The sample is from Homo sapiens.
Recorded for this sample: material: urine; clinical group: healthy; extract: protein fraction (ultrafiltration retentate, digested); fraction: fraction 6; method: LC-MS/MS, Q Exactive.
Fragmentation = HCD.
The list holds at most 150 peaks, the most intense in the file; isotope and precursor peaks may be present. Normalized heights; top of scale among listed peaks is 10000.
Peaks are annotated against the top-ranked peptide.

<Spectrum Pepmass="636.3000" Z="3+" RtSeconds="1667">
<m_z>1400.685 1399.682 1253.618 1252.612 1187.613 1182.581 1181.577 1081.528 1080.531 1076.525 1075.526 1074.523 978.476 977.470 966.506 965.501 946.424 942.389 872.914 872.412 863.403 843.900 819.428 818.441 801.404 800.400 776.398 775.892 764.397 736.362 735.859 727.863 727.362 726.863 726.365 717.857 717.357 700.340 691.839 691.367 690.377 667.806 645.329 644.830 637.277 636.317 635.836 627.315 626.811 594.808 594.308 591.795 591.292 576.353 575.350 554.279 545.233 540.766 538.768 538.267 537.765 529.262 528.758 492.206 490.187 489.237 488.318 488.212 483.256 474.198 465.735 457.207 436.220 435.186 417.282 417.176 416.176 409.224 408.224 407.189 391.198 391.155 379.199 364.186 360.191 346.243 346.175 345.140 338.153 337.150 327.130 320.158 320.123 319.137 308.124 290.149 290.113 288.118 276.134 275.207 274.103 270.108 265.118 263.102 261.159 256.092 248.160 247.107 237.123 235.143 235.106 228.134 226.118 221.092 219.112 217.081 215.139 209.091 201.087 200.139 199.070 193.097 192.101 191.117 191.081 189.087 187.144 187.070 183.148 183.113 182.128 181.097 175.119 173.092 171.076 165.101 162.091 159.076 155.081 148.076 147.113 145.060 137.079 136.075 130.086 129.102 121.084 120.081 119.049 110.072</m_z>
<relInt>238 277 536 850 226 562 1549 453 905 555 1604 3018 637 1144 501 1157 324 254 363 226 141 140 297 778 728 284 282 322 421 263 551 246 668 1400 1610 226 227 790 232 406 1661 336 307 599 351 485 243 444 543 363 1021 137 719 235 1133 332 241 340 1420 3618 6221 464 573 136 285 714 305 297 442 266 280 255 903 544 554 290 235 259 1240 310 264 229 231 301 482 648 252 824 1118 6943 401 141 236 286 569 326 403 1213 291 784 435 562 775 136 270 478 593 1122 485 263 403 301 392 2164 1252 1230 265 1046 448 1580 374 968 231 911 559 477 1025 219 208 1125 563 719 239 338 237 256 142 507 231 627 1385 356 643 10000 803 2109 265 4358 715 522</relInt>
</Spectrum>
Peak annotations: 120.081 = imm F, 121.084 = imm F M+1, 129.102 = y1-H2O, 130.086 = y1-NH3, 136.075 = imm Y, 137.079 = imm Y M+1, 147.113 = y1, 193.097 = a2, 221.092 = b2, 256.092 = int(GSE-H2O), 270.108 = int(SEA-H2O), 274.103 = int(GSE), 275.207 = y2, 288.118 = int(SEA), 290.113 = b3-H2O, 290.149 = int(AFA), 308.124 = b3, 320.158 = int(FAT), 345.140 = int(GSEA), 346.243 = y3, 391.198 = int(AFAT), 417.282 = y4, 435.186 = int(SEAF), 483.256 = y9^2, 488.318 = y5, 490.187 = b5-H2O, 492.206 = int(TDFQ), 540.766 = y10^2, 575.350 = y6, 576.353 = y6 M+1, 591.292 = y11^2, 591.795 = y11^2 M+1, 626.811 = y12^2, 627.315 = y12^2 M+1, 690.377 = y7, 691.839 = y13-NH3^2, 700.340 = y13^2, 735.859 = y14^2, 736.362 = y14^2 M+1, 801.404 = y8-NH3, 818.441 = y8, 843.900 = y16^2, 863.403 = y17-H2O^2, 872.412 = y17^2, 872.914 = y17^2 M+1, 942.389 = b9, 965.501 = y9, 966.506 = y9 M+1, 1080.531 = y10, 1081.528 = y10 M+1, 1181.577 = y11, 1182.581 = y11 M+1, 1252.612 = y12, 1253.618 = y12 M+1, 1399.682 = y13, 1400.685 = y13 M+1
Likeliest peptide: YGSEAFATDFQDSAAAKK
Reliability: 99%
Molecular formula: C84H123N21O30; Cleavages seen: 17 of 17; Precursor neutral mass: 1905.878 Da; Order not shown by the fragments: none